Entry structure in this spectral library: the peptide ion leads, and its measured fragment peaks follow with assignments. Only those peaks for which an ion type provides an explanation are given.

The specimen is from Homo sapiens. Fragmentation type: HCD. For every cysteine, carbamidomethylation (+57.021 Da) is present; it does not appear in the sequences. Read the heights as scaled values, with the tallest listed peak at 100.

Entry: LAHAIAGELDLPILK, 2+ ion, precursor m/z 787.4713
110.072 60 imm(H)
129.103 13 y1-H2O
130.087 6 y1-NH3
147.114 10 y1
157.134 5 a2
181.109 15 internal AH-CO
183.150 22 internal LP-CO
185.129 5 b2
209.104 53 internal AH
211.145 28 internal LP
242.187 10 y2-H2O
260.198 31 y2
280.142 14 internal AHA
304.178 50 b3-H2O
322.189 93 b3
324.230 23 internal LPI
365.232 21 a4
375.216 5 b4-H2O
393.226 87 b4
415.184 4 internal GELD
437.312 5 internal LPIL
470.336 100 y4
478.316 13 a5
496.271 4 b10(2+)
506.311 34 b5
549.357 6 a6
577.348 19 b6
583.421 44 y5
634.373 5 b7
695.415 8 y13(2+)
698.447 8 y6
763.419 11 b8
811.533 8 y7
876.498 5 b9
991.521 18 b10
997.595 31 y9
1068.635 44 y10
1104.607 18 b11
1181.718 29 y11
1252.760 20 y12
Confidence: firm